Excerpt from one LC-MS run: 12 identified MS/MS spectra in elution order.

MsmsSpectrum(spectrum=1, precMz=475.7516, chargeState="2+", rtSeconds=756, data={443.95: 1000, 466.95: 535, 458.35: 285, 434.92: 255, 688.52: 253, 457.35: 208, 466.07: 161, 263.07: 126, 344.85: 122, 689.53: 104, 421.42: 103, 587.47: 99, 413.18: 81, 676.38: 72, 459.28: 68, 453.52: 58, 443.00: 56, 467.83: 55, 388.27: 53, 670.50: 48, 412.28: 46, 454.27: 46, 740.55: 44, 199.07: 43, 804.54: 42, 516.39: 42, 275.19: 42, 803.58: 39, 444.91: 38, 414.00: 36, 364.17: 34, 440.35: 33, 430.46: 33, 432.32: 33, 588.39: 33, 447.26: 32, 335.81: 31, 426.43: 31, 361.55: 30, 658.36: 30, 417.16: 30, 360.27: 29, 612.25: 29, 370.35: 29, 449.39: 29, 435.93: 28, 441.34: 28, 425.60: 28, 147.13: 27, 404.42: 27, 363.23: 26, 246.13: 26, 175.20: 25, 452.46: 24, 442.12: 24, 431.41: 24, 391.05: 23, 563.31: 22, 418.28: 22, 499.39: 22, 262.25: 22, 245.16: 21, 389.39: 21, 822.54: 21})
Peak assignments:
| m/z | ion |
|---|---|
| 147.13 | y1+ |
| 245.16 | b2-H2O+ |
| 263.07 | b2+ |
| 275.19 | y2+ |
| 344.85 | y6++ |
| 364.17 | b3+ |
| 370.35 | y3-H2O+ |
| 388.27 | y3+ |
| 417.16 | b4-H2O+ |
| 466.95 | p-H2O++ |
| 499.39 | y4-NH3+ |
| 516.39 | y4+ |
| 563.31 | b5+ |
| 587.47 | y5+ |
| 588.39 | y5+ isotope |
| 658.36 | b6-H2O+ |
| 670.50 | y6-H2O+ |
| 676.38 | b6+ |
| 688.52 | y6+ |
| 689.53 | y6+ isotope |
| 803.58 | y7+ |
| 804.54 | b7+ |
Putative peptide: M(ox)DTAQLKK, probability 0.99
Intensity explained: 36%
Cleavages seen: 7 of 7
Stretches of unproven order: none

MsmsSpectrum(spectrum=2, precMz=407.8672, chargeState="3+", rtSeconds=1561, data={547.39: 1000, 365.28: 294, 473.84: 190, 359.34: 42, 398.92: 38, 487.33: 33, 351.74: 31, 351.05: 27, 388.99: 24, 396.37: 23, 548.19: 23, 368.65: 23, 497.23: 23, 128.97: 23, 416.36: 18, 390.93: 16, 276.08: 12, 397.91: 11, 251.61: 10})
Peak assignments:
| m/z | ion |
|---|---|
| 128.97 | b2+ |
| 276.08 | b3+ |
| 365.28 | y9+++ |
| 388.99 | y10+++ |
| 396.37 | b8++ |
| 473.84 | y8++ |
| 547.39 | y9++ |
Putative peptide: GAFDEAEAQKR, probability 0.98
Intensity explained: 84%
Cleavages seen: 4 of 10
Stretches of unproven order: D4-A8, Q9-R11

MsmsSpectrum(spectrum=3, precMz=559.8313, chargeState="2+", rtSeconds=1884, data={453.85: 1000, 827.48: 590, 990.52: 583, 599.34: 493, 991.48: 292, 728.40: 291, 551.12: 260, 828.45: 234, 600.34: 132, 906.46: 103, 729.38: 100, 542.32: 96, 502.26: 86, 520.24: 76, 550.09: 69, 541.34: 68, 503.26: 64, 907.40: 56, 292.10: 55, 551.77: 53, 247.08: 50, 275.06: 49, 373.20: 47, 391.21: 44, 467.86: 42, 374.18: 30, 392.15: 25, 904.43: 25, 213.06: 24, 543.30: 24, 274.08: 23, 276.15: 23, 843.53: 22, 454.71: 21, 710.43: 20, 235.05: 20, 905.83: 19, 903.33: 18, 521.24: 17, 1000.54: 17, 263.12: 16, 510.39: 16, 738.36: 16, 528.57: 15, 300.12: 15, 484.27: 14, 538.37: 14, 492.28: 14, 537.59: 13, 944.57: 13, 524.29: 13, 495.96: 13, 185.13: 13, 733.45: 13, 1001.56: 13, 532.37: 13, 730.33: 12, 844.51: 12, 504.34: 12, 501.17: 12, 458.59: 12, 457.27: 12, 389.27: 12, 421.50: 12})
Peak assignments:
| m/z | ion |
|---|---|
| 274.08 | b2-H2O+ |
| 275.06 | b2-NH3+ |
| 276.15 | y2+ |
| 292.10 | b2+ |
| 373.20 | b3-H2O+ |
| 391.21 | b3+ |
| 502.26 | y4+ |
| 520.24 | b4+ |
| 521.24 | b4+ isotope |
| 551.12 | p-H2O++ |
| 599.34 | y5+ |
| 600.34 | y5+ isotope |
| 728.40 | y6+ |
| 729.38 | y6+ isotope |
| 827.48 | y7+ |
| 828.45 | y7+ isotope |
| 843.53 | b7+ |
| 844.51 | b7+ isotope |
| 990.52 | y8+ |
| 991.48 | y8+ isotope |
Putative peptide: KYVEPLITR, probability 0.99
Intensity explained: 61%
Cleavages seen: 6 of 8
Stretches of unproven order: T8-R9

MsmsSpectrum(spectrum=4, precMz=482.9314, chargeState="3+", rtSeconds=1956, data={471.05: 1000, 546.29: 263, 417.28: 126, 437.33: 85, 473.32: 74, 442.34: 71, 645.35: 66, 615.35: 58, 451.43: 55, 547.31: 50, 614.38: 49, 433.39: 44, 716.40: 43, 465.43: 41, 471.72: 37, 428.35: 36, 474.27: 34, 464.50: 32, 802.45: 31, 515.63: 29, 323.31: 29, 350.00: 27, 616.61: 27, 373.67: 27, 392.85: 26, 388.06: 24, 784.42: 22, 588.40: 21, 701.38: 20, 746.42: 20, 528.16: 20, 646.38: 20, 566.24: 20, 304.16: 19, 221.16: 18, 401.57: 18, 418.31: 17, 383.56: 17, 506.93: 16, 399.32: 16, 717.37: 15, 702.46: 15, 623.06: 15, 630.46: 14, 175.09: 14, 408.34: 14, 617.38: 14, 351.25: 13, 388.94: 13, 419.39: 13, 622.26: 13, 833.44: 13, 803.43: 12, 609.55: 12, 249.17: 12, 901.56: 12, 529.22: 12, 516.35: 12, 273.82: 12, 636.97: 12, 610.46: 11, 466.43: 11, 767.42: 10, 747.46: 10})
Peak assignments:
| m/z | ion |
|---|---|
| 323.31 | y5++ |
| 373.67 | y6++ |
| 417.28 | y3+ |
| 418.31 | y3+ isotope |
| 428.35 | b4+ |
| 442.34 | b9-H2O++ |
| 451.43 | b9++ |
| 546.29 | y4+ |
| 547.31 | y4+ isotope |
| 614.38 | b6+ |
| 645.35 | y5+ |
| 646.38 | y5+ isotope |
| 701.38 | b7+ |
| 746.42 | y6+ |
| 747.46 | y6+ isotope |
| 784.42 | b8-H2O+ |
| 802.45 | b8+ |
| 803.43 | b8+ isotope |
Putative peptide: LKDASVSTVEIER, probability 0.99
Intensity explained: 31%
Cleavages seen: 6 of 12
Stretches of unproven order: L1-A4, S5-V6, I11-R13

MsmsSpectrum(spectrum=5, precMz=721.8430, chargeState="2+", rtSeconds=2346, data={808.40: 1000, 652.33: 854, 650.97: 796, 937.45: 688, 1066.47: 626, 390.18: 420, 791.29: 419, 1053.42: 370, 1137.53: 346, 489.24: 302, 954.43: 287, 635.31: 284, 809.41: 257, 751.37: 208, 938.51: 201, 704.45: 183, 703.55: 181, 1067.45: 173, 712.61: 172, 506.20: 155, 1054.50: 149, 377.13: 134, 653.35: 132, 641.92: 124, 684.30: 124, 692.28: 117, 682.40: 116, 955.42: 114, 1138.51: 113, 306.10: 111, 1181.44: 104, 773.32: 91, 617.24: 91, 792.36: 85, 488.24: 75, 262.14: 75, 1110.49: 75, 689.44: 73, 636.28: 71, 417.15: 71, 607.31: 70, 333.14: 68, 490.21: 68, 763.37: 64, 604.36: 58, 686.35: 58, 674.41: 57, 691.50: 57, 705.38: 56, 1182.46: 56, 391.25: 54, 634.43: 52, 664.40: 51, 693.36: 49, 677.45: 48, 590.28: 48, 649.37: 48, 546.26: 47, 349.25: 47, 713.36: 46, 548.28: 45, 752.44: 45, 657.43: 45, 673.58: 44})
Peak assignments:
| m/z | ion |
|---|---|
| 262.14 | y2+ |
| 306.10 | b3+ |
| 333.14 | y3+ |
| 349.25 | a4+ |
| 377.13 | b4+ |
| 390.18 | y4+ |
| 391.25 | y4+ isotope |
| 488.24 | b5-H2O+ |
| 489.24 | y5+ |
| 490.21 | y5+ isotope |
| 506.20 | b5+ |
| 607.31 | a6+ |
| 617.24 | b6-H2O+ |
| 635.31 | b6+ or y6-NH3+ |
| 641.92 | y12-H2O++ |
| 650.97 | y12++ |
| 652.33 | y6+ |
| 653.35 | y6+ isotope |
| 686.35 | y13++ |
| 692.28 | b7+ |
| 693.36 | b7+ isotope |
| 751.37 | y7+ |
| 752.44 | y7+ isotope |
| 763.37 | a8+ |
| 773.32 | b8-H2O+ |
| 791.29 | b8+ |
| 792.36 | b8+ isotope |
| 808.40 | y8+ |
| 809.41 | y8+ isotope |
| 937.45 | y9+ |
| 938.51 | y9+ isotope |
| 954.43 | b9+ |
| 955.42 | b9+ isotope |
| 1053.42 | b10+ |
| 1054.50 | b10+ isotope |
| 1066.47 | y10+ |
| 1067.45 | y10+ isotope |
| 1110.49 | b11+ |
| 1137.53 | y11+ |
| 1138.51 | y11+ isotope |
| 1181.44 | b12+ |
| 1182.46 | b12+ isotope |
Putative peptide: AAYAEEGVYVGADK, probability 0.99
Intensity explained: 85%
Cleavages seen: 12 of 13
Stretches of unproven order: D13-K14

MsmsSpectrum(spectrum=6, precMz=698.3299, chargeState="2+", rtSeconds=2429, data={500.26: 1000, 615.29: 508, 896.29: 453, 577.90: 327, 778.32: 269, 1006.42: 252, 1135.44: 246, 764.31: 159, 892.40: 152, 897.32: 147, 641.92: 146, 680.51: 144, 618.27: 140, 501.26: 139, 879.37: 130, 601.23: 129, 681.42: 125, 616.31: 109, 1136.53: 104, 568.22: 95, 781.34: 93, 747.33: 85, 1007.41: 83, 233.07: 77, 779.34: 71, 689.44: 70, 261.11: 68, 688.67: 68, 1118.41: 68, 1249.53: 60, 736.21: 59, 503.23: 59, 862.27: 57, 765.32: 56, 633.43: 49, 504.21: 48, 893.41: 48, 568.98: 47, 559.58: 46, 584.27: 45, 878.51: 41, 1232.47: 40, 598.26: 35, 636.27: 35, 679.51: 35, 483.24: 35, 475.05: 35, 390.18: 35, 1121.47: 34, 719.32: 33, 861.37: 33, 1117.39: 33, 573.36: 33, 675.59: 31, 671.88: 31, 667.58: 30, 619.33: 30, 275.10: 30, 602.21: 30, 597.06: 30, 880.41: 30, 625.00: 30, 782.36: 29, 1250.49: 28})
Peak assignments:
| m/z | ion |
|---|---|
| 233.07 | a2+ |
| 261.11 | b2+ |
| 275.10 | y2+ |
| 390.18 | b3+ |
| 483.24 | y4-NH3+ |
| 500.26 | y4+ |
| 501.26 | y4+ isotope |
| 568.22 | y9++ |
| 598.26 | y5-NH3+ |
| 601.23 | b5-NH3+ |
| 602.21 | b5-NH3+ isotope |
| 615.29 | y5+ |
| 616.31 | y5+ isotope |
| 618.27 | b5+ |
| 619.33 | b5+ isotope |
| 641.92 | y10++ |
| 689.44 | p-H2O++ |
| 764.31 | b6-NH3+ |
| 765.32 | b6-NH3+ isotope |
| 778.32 | y6+ |
| 779.34 | y6+ isotope |
| 781.34 | b6+ |
| 782.36 | b6+ isotope |
| 879.37 | b7-NH3+ |
| 880.41 | b7-NH3+ isotope |
| 892.40 | y7+ |
| 893.41 | y7+ isotope |
| 896.29 | b7+ |
| 897.32 | b7+ isotope |
| 1006.42 | y8+ |
| 1007.41 | y8+ isotope |
| 1117.39 | y9-H2O+ |
| 1118.41 | y9-NH3+ |
| 1121.47 | b9+ |
| 1135.44 | y9+ |
| 1136.53 | y9+ isotope |
| 1232.47 | b10-NH3+ |
| 1249.53 | b10+ |
| 1250.49 | b10+ isotope |
Putative peptide: LFENNYDPQQK, probability 0.99
Intensity explained: 77%
Cleavages seen: 9 of 10
Stretches of unproven order: P8-Q9

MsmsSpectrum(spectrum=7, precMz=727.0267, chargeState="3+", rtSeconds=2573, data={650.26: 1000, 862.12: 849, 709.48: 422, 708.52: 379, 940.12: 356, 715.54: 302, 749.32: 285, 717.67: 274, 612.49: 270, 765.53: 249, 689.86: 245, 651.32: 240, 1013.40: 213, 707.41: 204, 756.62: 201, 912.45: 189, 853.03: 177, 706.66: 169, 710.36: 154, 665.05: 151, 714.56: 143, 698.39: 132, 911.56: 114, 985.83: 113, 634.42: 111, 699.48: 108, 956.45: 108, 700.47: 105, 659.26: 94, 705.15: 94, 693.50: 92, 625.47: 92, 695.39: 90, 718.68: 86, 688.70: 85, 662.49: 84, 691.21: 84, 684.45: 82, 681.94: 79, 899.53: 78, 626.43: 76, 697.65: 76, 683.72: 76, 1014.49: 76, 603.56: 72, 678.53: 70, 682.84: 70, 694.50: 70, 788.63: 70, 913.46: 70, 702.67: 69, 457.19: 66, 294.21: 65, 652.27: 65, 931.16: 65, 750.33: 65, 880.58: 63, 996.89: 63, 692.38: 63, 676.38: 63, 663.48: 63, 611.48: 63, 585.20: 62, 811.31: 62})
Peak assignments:
| m/z | ion |
|---|---|
| 457.19 | b5+ |
| 612.49 | y10++ |
| 625.47 | b12-H2O++ |
| 634.42 | b12++ |
| 650.26 | y5+ |
| 651.32 | y5+ isotope |
| 665.05 | y17+++ |
| 676.38 | y11++ |
| 688.70 | y18+++ |
| 715.54 | b13++ |
| 749.32 | y6+ |
| 750.33 | y6+ isotope |
| 765.53 | b14++ |
| 811.31 | b8-NH3+ |
| 853.03 | y14-H2O++ |
| 862.12 | y14++ |
| 911.56 | y15++ |
| 912.45 | y7+ |
| 913.46 | y7+ isotope |
| 940.12 | y16++ |
| 956.45 | b9+ |
| 996.89 | y17++ |
| 1013.40 | y8+ |
| 1014.49 | y8+ isotope |
Putative peptide: DANGVEQNKPITYVPYNEK, probability 0.99
Intensity explained: 53%
Cleavages seen: 11 of 18
Stretches of unproven order: E6-N8, P10-I11, P15-K19

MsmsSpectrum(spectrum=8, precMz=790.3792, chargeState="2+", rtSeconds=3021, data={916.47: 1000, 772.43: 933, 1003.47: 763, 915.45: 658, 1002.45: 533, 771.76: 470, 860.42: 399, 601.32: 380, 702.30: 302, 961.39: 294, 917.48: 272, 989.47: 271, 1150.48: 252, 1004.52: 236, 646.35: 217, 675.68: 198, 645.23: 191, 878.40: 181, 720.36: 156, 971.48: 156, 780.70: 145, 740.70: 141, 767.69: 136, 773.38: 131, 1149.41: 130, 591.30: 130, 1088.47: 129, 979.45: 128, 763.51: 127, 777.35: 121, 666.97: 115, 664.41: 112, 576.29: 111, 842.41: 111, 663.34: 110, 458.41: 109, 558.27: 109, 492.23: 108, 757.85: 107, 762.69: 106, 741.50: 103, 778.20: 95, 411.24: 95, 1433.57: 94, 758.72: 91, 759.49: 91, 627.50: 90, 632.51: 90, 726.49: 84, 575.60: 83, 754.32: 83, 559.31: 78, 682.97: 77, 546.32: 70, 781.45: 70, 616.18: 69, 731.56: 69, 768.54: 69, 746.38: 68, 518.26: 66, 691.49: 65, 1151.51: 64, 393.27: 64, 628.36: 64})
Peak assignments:
| m/z | ion |
|---|---|
| 492.23 | b5+ |
| 591.30 | b6+ |
| 601.32 | y5+ |
| 702.30 | y6+ |
| 720.36 | b7+ |
| 777.35 | b8+ |
| 781.45 | p-H2O++ |
| 842.41 | y8-H2O+ |
| 860.42 | y8+ |
| 878.40 | b9+ |
| 961.39 | b10-H2O+ |
| 971.48 | y9-H2O+ |
| 979.45 | b10+ |
| 989.47 | y9+ |
| 1088.47 | y10+ |
| 1433.57 | b14+ |
Putative peptide: DAYAAVEGTTPEDLK, probability 0.99
Intensity explained: 25%
Cleavages seen: 7 of 14
Stretches of unproven order: D1-A5, P11-L14

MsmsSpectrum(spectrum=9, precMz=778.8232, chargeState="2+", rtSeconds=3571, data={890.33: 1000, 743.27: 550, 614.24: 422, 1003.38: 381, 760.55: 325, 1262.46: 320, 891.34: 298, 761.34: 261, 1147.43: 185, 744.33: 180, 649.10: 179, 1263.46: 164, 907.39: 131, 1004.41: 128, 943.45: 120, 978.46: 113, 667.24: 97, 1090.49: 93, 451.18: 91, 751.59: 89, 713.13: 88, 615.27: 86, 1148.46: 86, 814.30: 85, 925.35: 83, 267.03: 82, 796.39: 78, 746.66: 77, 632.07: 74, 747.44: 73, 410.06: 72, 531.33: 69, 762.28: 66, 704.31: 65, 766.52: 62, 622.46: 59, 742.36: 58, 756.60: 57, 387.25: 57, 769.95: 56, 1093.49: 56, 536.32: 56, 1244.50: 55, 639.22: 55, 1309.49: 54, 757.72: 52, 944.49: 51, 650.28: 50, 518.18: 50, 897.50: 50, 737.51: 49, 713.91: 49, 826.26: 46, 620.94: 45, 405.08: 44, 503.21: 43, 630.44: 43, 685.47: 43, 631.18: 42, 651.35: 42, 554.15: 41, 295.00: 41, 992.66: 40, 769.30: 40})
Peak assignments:
| m/z | ion |
|---|---|
| 267.03 | a2+ |
| 295.00 | b2+ |
| 410.06 | b3+ |
| 451.18 | y3+ |
| 554.15 | b5+ |
| 614.24 | y4+ |
| 615.27 | y4+ isotope |
| 639.22 | a6+ |
| 667.24 | b6+ |
| 713.13 | y11++ |
| 743.27 | y5+ |
| 744.33 | y5+ isotope |
| 769.95 | p-H2O++ |
| 796.39 | b7-H2O+ |
| 814.30 | b7+ |
| 890.33 | y6+ |
| 891.34 | y6+ isotope |
| 925.35 | b8-H2O+ |
| 943.45 | b8+ |
| 944.49 | b8+ isotope |
| 1003.38 | y7+ |
| 1004.41 | y7+ isotope |
| 1090.49 | y8+ |
| 1147.43 | y9+ |
| 1148.46 | y9+ isotope |
| 1244.50 | y10-H2O+ |
| 1262.46 | y10+ |
| 1263.46 | y10+ isotope |
Putative peptide: MYDGSLFEYM(ox)ER, probability 0.99
Intensity explained: 65%
Cleavages seen: 9 of 11
Stretches of unproven order: M10-R12

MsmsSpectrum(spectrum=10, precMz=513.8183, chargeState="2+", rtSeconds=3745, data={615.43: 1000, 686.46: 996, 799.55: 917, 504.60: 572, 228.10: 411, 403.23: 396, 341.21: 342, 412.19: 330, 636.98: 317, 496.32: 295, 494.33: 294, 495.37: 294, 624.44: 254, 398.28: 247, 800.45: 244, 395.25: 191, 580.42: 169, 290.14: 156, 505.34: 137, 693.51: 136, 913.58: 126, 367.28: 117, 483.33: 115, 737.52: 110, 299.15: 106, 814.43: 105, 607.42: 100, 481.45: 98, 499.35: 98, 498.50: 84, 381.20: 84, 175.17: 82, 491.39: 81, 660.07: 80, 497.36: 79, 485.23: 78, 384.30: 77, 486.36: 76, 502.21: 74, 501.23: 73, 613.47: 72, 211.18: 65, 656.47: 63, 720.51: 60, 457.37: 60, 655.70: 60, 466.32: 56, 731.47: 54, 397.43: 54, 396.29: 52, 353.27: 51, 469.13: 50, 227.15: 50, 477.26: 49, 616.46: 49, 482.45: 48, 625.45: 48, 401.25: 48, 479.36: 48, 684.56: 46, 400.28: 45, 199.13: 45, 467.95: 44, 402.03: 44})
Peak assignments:
| m/z | ion |
|---|---|
| 175.17 | y1+ |
| 211.18 | b2-NH3+ |
| 228.10 | b2+ |
| 290.14 | y2+ |
| 341.21 | b3+ |
| 384.30 | a4+ |
| 395.25 | b4-NH3+ |
| 396.29 | b4-NH3+ isotope |
| 400.28 | y7++ |
| 403.23 | y3+ |
| 412.19 | b4+ |
| 457.37 | y8++ |
| 483.33 | a5+ |
| 494.33 | b5-NH3+ |
| 499.35 | y4-NH3+ |
| 504.60 | p-H2O++ |
| 607.42 | b6-NH3+ |
| 615.43 | y5+ |
| 616.46 | y5+ isotope |
| 624.44 | b6+ |
| 625.45 | b6+ isotope |
| 686.46 | y6+ |
| 720.51 | b7-NH3+ |
| 737.52 | b7+ |
| 799.55 | y7+ |
| 800.45 | y7+ isotope |
| 913.58 | y8+ |
Putative peptide: INLAVLIDR, probability 0.99
Intensity explained: 67%
Cleavages seen: 7 of 8
Stretches of unproven order: V5-L6

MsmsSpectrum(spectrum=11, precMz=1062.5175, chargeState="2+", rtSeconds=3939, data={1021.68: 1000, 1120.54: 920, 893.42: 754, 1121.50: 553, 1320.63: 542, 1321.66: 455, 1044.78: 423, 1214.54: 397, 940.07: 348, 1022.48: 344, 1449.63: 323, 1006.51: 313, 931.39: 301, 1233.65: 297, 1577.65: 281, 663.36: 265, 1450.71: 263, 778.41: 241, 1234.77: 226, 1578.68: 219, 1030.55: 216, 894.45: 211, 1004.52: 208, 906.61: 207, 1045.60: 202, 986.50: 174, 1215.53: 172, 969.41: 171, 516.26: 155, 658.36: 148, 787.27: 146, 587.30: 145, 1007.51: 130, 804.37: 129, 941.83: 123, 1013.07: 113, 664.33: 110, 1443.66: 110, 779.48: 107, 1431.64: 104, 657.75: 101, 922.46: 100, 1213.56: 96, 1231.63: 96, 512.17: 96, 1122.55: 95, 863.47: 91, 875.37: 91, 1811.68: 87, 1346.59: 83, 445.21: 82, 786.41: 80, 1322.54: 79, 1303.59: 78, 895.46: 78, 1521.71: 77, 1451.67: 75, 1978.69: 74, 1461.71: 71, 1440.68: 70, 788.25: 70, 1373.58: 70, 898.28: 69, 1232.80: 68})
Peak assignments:
| m/z | ion |
|---|---|
| 445.21 | y4+ |
| 516.26 | y5+ |
| 587.30 | b6-NH3+ |
| 658.36 | b7-NH3+ |
| 663.36 | y6+ |
| 664.33 | y6+ isotope |
| 778.41 | y7+ |
| 779.48 | y7+ isotope |
| 786.41 | b8-H2O+ |
| 787.27 | b8-NH3+ |
| 788.25 | b8-NH3+ isotope |
| 804.37 | b8+ |
| 875.37 | y8-H2O+ |
| 893.42 | y8+ |
| 894.45 | y8+ isotope |
| 906.61 | y17++ |
| 941.83 | y18++ |
| 986.50 | b10-H2O+ |
| 1004.52 | b10+ |
| 1006.51 | y9+ |
| 1007.51 | y9+ isotope |
| 1120.54 | y10+ |
| 1121.50 | y10+ isotope |
| 1213.56 | b12-H2O+ |
| 1214.54 | b12-NH3+ |
| 1215.53 | b12-NH3+ isotope |
| 1231.63 | b12+ |
| 1232.80 | b12+ isotope |
| 1233.65 | y11+ |
| 1234.77 | y11+ isotope |
| 1303.59 | y12-NH3+ |
| 1320.63 | y12+ |
| 1321.66 | y12+ isotope |
| 1346.59 | b13+ |
| 1431.64 | y13-H2O+ |
| 1443.66 | b14-H2O+ |
| 1449.63 | y13+ |
| 1450.71 | y13+ isotope |
| 1461.71 | b14+ |
| 1577.65 | y15+ |
| 1578.68 | y15+ isotope |
| 1811.68 | y17+ |
Putative peptide: QLASM(ox)GAESLNIDDFAQAVK, probability 0.99
Intensity explained: 69%
Cleavages seen: 13 of 19
Stretches of unproven order: Q1-L2, S4-M5, G6-A7, Q17-K20

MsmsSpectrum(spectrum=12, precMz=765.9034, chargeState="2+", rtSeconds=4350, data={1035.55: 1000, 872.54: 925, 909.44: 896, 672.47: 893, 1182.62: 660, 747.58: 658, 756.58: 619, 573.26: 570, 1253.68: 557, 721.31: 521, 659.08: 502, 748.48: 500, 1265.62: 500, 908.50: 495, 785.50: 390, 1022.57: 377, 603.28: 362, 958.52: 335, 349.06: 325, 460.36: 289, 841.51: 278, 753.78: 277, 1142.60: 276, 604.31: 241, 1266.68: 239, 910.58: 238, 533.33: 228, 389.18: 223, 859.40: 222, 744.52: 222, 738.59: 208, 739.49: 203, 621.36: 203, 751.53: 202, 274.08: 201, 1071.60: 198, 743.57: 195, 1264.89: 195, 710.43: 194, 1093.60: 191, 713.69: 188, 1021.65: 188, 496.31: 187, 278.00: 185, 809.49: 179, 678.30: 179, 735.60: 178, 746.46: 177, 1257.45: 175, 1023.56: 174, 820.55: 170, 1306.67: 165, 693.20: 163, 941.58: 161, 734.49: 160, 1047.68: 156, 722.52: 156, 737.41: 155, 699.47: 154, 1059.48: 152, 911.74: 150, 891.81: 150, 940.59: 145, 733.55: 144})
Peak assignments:
| m/z | ion |
|---|---|
| 274.08 | y2+ |
| 278.00 | b2+ |
| 349.06 | b3+ |
| 389.18 | y3+ |
| 460.36 | y4+ |
| 496.31 | b4+ |
| 573.26 | y5+ |
| 672.47 | y6+ |
| 746.46 | b6+ |
| 756.58 | p-H2O++ |
| 785.50 | y7+ |
| 859.40 | b7+ |
| 872.54 | y8+ |
| 958.52 | b8+ |
| 1035.55 | y9+ |
| 1071.60 | b9+ |
| 1142.60 | b10+ |
| 1182.62 | y10+ |
| 1253.68 | y11+ |
Putative peptide: NYAFYSIVIADVR, probability 0.99
Intensity explained: 42%
Cleavages seen: 10 of 12
Stretches of unproven order: N1-Y2, V12-R13

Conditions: The protein sample was treated with trypsin for digestion. These are CID spectra acquired on LTQ Orbitrap Velos. Fragment masses are of low resolution, good to about 0.5 m/z.